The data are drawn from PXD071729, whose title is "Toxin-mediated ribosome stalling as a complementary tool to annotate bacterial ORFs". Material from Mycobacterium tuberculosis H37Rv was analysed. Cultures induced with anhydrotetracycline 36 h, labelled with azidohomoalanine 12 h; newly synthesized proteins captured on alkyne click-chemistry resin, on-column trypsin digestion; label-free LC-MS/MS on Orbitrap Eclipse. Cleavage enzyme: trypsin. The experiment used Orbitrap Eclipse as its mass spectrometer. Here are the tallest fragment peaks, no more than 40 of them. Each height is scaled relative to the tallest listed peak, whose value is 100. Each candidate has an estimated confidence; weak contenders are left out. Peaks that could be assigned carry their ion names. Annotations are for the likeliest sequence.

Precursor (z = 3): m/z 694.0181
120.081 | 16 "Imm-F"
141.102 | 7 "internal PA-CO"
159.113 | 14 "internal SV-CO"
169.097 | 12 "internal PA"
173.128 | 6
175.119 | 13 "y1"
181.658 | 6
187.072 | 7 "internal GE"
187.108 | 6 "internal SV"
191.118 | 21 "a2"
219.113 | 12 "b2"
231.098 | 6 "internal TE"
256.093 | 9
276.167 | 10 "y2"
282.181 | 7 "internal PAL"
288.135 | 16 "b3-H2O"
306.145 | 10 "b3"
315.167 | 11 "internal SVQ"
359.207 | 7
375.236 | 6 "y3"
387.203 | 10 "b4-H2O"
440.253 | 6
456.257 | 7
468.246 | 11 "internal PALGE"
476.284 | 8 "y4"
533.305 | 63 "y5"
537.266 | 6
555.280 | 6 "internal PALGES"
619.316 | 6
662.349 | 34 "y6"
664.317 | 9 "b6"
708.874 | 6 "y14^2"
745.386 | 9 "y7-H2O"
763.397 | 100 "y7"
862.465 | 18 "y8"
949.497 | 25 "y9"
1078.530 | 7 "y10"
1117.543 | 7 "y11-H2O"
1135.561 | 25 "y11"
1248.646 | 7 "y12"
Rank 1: AFSVQMPALGESVTEGTVTR
Confidence: 99%
Modified residues: none; Molecular formula: C89H146N24O31S; Matched intensity: 91%; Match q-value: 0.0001; From protein: Dihydrolipoyllysine-residue acetyltransferase component of pyruvate dehydrogenase complex (dlaT, P9WIS7); Protein positions: 2-21; Observed mass: 2079.032 Da; Order not shown by the fragments: A1-F2, V4-M6, P7-A8